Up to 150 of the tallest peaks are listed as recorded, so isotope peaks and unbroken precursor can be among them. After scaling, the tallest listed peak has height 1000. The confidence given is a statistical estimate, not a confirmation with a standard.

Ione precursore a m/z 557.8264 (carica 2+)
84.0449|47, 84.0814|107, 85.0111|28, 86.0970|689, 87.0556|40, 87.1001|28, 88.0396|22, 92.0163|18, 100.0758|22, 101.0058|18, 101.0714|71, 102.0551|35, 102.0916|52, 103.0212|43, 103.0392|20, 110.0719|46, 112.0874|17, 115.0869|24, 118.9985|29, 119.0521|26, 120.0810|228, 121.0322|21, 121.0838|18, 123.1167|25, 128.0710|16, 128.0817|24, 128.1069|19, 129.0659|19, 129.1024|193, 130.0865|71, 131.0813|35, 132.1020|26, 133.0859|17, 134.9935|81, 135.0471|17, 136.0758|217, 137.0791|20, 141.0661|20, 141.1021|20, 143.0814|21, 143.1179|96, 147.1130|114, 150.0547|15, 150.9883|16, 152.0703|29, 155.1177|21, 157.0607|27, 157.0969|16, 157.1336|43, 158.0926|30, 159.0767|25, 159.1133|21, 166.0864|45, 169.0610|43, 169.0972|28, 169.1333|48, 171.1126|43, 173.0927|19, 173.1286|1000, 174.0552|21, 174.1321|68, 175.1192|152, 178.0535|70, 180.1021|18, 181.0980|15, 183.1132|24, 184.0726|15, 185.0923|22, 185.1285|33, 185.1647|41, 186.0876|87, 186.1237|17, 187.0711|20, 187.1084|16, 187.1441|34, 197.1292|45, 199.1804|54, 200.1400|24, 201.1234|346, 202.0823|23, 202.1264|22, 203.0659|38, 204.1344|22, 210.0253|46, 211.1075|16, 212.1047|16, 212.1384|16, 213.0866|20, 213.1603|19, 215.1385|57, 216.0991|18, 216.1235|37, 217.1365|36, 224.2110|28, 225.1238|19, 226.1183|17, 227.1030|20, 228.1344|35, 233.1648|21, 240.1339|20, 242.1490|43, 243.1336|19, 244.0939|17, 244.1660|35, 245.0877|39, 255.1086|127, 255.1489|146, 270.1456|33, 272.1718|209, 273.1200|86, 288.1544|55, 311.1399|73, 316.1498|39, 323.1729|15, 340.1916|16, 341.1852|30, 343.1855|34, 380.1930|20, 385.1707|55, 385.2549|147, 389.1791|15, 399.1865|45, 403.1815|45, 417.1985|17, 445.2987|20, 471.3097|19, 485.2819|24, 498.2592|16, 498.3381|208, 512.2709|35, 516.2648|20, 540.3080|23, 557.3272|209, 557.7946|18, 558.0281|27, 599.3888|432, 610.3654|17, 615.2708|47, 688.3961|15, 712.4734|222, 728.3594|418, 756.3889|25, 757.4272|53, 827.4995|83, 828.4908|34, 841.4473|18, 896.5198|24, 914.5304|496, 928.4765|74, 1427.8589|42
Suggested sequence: SLSDLTIIPR
Certainty: very high, 99%
Molecular formula: C49H87N13O16 | Calculated mass: 1113.6394 Da | Explained intensity: 49% | Bond coverage: 8 of 9 | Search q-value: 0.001 | Source protein: Clustered mitochondria protein 1 (CLU1, Q03690) | Position in protein: 959-968 | Specificity: one end was not made by the enzyme | Order not shown by the fragments: S1-L2
Peak assignments:
L/I immonium	86.0970
L/I immonium isotope	87.1001
D immonium	88.0396
R-17 immonium	112.0874
y1-17	158.0926
a2	173.1286
a2 isotope	174.1321
y1	175.1192
b2-18	183.1132
int LT-28	187.1441
int LT-18	197.1292
b2	201.1234
b2 isotope	202.1264
int SD	203.0659
int LT	215.1385
y2-17	255.1489
b3-18	270.1456
y2	272.1718
b3	288.1544
int LSD	316.1498
b4-18	385.1707
y3	385.2549
b4	403.1815
int SDLT	417.1985
b5-18	498.2592
y4	498.3381
b5	516.2648
y5	599.3888
y6	712.4734
y7	827.4995
y8-18	896.5198
y8	914.5304

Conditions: Species in the dataset: Chlamydomonas reinhardtii and Saccharomyces cerevisiae. Sample conditions: material: cell lysate; medium: full medium with 2% glucose; extract: GFP-Trap co-immunoprecipitation, on-bead tryptic digest. The sample was digested using trypsin. Instrument for these spectra: Q Exactive HF. The peak lists were processed by MaxQuant, which moves fragments of known charge to their 1+ m/z.